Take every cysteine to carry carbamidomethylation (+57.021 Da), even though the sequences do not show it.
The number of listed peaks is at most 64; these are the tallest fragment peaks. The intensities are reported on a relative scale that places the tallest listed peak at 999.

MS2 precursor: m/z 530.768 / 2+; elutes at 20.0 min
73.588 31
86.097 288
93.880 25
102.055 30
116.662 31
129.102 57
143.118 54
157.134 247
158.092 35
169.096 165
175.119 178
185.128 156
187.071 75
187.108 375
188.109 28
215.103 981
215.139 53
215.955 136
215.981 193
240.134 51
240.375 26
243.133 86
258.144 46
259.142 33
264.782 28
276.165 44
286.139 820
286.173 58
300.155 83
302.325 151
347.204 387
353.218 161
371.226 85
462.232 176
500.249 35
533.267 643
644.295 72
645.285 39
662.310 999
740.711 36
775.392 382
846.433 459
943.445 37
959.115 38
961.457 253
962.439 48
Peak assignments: 86.097 [Imm-L/I] | 102.055 [Imm-E] | 157.134 [internal AL-CO] | 158.092 [y1-NH3] | 175.119 [y1] | 185.128 [internal AL] | 187.071 [internal DA] | 187.108 [a2] | 188.109 [a2 M+1] | 215.103 [b2] | 215.139 [internal LE-CO] | 243.133 [internal LE] | 258.144 [a3] | 259.142 [y2-NH3] | 276.165 [y2] | 286.139 [b3] | 300.155 [internal DAL] | 347.204 [y3] | 462.232 [y4] | 533.267 [y5] | 644.295 [y6-H2O] | 645.285 [y6-NH3] | 662.310 [y6] | 775.392 [y7] | 846.433 [y8] | 943.445 [y9-H2O] | 961.457 [y9]
Ranking:
- VDALEADATR, highly likely, 95%
PTMs: none
Intensity explained: 83%
Backbone bonds with an ion: 9 of 9
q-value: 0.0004

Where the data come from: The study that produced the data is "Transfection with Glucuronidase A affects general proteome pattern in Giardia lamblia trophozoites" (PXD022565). Sampled organism(s): Giardia duodenalis assemblage B. Recorded for this sample: strain: WBC6; material: trophozoites; genotype: wild type (untransfected); medium: modified TYI-S-33. The peptides result from digestion with trypsin. Instrument and fragmentation method: Q Exactive HF, HCD.